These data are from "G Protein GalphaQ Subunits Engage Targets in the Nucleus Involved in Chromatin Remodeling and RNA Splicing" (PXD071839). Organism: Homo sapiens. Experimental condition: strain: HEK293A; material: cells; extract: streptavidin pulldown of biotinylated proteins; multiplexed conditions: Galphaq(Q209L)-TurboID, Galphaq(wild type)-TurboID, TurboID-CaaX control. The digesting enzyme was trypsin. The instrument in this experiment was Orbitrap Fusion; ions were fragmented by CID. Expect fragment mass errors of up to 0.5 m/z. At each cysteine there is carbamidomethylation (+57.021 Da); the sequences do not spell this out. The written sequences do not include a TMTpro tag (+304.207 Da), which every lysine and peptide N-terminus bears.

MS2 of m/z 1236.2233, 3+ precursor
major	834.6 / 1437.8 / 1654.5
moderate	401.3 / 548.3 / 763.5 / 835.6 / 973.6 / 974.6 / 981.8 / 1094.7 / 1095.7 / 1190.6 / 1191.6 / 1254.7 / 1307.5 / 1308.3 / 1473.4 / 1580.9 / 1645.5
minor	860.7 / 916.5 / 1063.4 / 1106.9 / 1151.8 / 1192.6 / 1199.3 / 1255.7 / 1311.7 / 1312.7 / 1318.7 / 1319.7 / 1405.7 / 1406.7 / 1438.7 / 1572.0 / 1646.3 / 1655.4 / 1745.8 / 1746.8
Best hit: LDTEAPYCGPSSYNQGQESGAGCGPGDVFPER
Probability: 0.99
Chemical formula: C150[13C]7H233N41[15N]2O57S2
Precursor error: +5.6 ppm
Explained intensity: 70%
Bond coverage: 18 of 31
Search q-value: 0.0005
Source protein: Keratinocyte proline-rich protein (KPRP, Q5T749)
Residues the ladder does not order: D2-E4, P6-Y7, P10-S11, N14-Q15, G16-E18, G20-A21, G22-C23, P25-G26, D27-V28, P30-R32
Fragment ions: y3 (401.3) | y4 (548.3) | y8 (916.5) | y9 (973.6) | y11 (1190.6) | y13 (1318.7) | y14 (1405.7) | y17++ (860.7) | y19++ (981.8) | y20++ (1063.4) | y21++ (1106.9) | y25++ (1307.5) | y31++ (1645.5) | b4 (763.5) | b5 (834.6) | b7 (1094.7) | b8 (1254.7) | b9 (1311.7) | b13 (1745.8) | b18++ (1151.8) | b26++ (1473.4) | b5 iso1 (835.6) | y9 iso1 (974.6) | b7 iso1 (1095.7) | y11 iso1 (1191.6) | b8 iso1 (1255.7) | b9 iso1 (1312.7) | y13 iso1 (1319.7) | y14 iso1 (1406.7) | b13 iso1 (1746.8)